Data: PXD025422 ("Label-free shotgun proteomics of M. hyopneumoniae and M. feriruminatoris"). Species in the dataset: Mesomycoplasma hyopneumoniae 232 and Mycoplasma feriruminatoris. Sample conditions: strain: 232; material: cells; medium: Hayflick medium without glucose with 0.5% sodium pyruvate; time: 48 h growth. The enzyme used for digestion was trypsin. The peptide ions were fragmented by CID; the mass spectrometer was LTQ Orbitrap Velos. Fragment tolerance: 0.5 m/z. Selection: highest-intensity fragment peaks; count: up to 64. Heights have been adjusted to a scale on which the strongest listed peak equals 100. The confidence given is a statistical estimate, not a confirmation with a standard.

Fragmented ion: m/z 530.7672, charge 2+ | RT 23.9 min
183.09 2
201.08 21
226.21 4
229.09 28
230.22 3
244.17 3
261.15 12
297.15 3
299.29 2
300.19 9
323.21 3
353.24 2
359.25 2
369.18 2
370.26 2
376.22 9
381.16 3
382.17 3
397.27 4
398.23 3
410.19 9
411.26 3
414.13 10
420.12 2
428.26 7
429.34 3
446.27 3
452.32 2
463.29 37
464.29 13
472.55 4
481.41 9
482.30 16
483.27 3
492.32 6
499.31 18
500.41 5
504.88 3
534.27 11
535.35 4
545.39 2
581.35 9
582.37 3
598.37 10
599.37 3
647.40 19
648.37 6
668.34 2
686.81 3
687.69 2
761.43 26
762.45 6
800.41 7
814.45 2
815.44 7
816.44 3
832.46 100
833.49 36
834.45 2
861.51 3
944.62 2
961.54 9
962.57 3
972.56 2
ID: VEANIASDNK (firm)
Modifications: none
Elemental formula: C43H73N13O18
Monoisotopic mass: 1059.5197 Da
Mass error: +0.2 ppm
Intensity explained: 80%
Bond coverage: 8 of 9
From protein: D-ribose-binding protein mutant (mhp145, Q601Q6)
Location: 142-151
Organism: Mesomycoplasma hyopneumoniae
Measured neutral mass: 1059.520 Da
Residues whose order the peaks leave open: N9-K10
Interpreted peaks: {"832.46": "y8+", "463.29": "y4+", "833.49": "y8+ 13C", "229.09": "b2+", "761.43": "y7+", "201.08": "a2+", "647.40": "y6+", "499.31": "a5+", "464.29": "y4+ 13C", "261.15": "y2+", "534.27": "y5+", "598.37": "b6+", "414.13": "b4+", "376.22": "y3+", "961.54": "y9+", "581.35": "b6-NH3+", "481.41": "y9++", "300.19": "b3+", "815.44": "y8-NH3+", "800.41": "b8+", "762.45": "y7+ 13C", "648.37": "y6+ 13C", "397.27": "b4-NH3+", "535.35": "y5+ 13C", "446.27": "y4-NH3+", "962.57": "y9+ 13C", "244.17": "y2-NH3+", "599.37": "b6+ 13C", "816.44": "y8-NH3+ 13C", "582.37": "b6-NH3+ 13C", "668.34": "b7-NH3+", "359.25": "y3-NH3+", "814.45": "y8-H2O+"}